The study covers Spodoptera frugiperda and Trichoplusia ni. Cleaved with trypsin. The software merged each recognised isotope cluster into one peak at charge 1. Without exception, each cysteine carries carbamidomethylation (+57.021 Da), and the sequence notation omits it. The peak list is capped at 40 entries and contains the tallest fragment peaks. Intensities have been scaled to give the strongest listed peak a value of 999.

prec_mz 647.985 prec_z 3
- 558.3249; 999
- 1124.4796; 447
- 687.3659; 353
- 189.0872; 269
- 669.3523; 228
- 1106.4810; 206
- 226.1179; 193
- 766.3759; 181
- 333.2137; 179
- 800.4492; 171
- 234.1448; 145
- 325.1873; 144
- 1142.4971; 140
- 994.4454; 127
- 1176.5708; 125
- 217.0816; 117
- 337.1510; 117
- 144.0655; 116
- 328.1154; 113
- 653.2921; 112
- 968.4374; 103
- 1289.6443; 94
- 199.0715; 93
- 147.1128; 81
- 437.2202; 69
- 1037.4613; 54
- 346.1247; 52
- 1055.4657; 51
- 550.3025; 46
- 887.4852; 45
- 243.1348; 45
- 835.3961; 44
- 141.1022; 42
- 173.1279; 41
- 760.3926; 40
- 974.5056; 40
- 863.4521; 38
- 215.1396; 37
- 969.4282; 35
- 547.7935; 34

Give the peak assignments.
558.3249 = y5; 1124.4796 = b11-H2O; 687.3659 = y6; 189.0872 = a2; 669.3523 = y6-H2O; 226.1179 = internal-PQ; 766.3759 = b7; 333.2137 = y3; 800.4492 = y7; 234.1448 = y2; 325.1873 = internal-PQV; 1142.4971 = b11; 1176.5708 = y11; 217.0816 = b2; 328.1154 = b3-H2O; 653.2921 = b6; 968.4374 = b9; 1289.6443 = y12; 199.0715 = b2-H2O; 147.1128 = y1; 1037.4613 = b10-H2O; 346.1247 = b3; 1055.4657 = b10; 887.4852 = y8; 243.1348 = internal-IE; 835.3961 = b8-H2O; 974.5056 = y9; 215.1396 = internal-IE-CO

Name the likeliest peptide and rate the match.
- DTEVAHISDSSIEPQVSK, 99%

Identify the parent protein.
Nesprin-1-like isoform X1 (LOC113497210, A0A7E5VVT2, Trichoplusia ni), residues 9472 to 9489.

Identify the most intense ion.
That's y5 at m/z 558.3249, in other words the last 5 residues (PQVSK), charge 1+.

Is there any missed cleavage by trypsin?
No.

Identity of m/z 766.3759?
The peak at m/z 766.3759 is the ion b7, which here means the first 7 residues (DTEVAHI), charge 1+.